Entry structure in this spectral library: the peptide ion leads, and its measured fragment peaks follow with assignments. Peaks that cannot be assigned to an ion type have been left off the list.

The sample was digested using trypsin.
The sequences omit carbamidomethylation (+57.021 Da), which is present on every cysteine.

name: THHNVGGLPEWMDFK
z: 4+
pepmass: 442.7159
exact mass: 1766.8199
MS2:
(86.099, 321) "imm. L/I"
(130.092, 578) "y(1)-NH3"
(147.118, 579) "y(1)"
(214.122, 321) "internal-VGG"
(235.113, 345) "b(7)+++"
(294.186, 1000) "y(2)"
(376.181, 713) "b(3)"
(408.713, 385) "b(8)++"
(409.211, 585) "y(3)"
(490.218, 649) "b(4)"
(540.249, 619) "y(4)"
(703.314, 713) "b(7)"
(726.331, 328) "y(5)"
(816.397, 501) "b(8)"
Probability: 99%

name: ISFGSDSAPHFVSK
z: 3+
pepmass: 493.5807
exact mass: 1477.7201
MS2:
(147.116, 207) "y(1)"
(173.130, 535) "a(2)"
(201.116, 170) "b(2)"
(234.148, 416) "y(2)"
(333.209, 159) "y(3)"
(382.185, 336) "internal-PHF"
(453.213, 148) "internal-APHF"
(480.287, 402) "y(4)"
(617.325, 148) "y(5)"
(714.383, 1000) "y(6)"
(1131.531, 207) "y(11)"
Probability: 99%